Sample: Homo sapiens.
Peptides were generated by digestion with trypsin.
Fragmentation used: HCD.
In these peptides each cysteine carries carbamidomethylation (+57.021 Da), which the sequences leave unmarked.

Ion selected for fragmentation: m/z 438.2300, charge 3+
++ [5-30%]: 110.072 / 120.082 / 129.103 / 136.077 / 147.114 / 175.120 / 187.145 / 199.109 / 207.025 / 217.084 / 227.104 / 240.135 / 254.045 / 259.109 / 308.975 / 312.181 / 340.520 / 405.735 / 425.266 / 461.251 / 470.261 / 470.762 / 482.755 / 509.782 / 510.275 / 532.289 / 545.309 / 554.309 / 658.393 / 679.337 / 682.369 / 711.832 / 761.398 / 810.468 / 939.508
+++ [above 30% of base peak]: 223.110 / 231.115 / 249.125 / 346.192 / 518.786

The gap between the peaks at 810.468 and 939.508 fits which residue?
A residue mass of 129.043, that of glutamate (E), matches the observed gap of 129.040.

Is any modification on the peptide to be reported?
No, nothing to report.

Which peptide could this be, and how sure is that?
1) EFPEKQELHR (prob. 99%)

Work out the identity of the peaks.
y1 at 175.12, y2 at 312.18, y3 at 425.27, y4 at 554.31, y5 at 682.37, y6 at 810.47, y6(2+) at 405.74, y7 at 939.51, y7(2+) at 470.26, y8(2+) at 518.79, y8(3+) at 346.19, y7-H2O(2+) at 461.25, y8-H2O(2+) at 509.78, y8-NH3(2+) at 510.28, b2-H2O at 259.11, a2 at 249.13, internal PE-CO at 199.11, internal PE at 227.10, immonium H at 110.07, immonium F at 120.08